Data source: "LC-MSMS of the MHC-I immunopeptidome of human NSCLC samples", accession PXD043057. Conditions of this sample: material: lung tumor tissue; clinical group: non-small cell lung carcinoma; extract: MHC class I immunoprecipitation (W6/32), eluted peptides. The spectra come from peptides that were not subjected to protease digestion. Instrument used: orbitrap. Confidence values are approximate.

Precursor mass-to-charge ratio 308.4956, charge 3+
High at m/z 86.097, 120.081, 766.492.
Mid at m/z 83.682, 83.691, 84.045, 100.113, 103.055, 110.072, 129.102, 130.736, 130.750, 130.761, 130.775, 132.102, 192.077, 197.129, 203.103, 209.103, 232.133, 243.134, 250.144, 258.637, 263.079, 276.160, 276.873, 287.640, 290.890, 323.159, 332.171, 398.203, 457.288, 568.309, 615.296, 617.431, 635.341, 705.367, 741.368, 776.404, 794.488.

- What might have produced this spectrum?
  FAHGIHEL
How sure: secure, 99%

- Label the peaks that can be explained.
  84.05 = imm(E-H2O); 86.10 = imm(L/I); 110.07 = imm(H); 120.08 = imm(F); 132.10 = y1; 209.10 = int. AH; 243.13 = y2-H2O; 332.17 = b6++; 398.20 = y3; 568.31 = y5; 705.37 = y6; 776.40 = y7

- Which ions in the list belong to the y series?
  y1, y3, y5, y6 and y7.

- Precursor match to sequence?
  theoretical_mz=308.4960; error=-1.2 ppm.

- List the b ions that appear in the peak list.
  b6.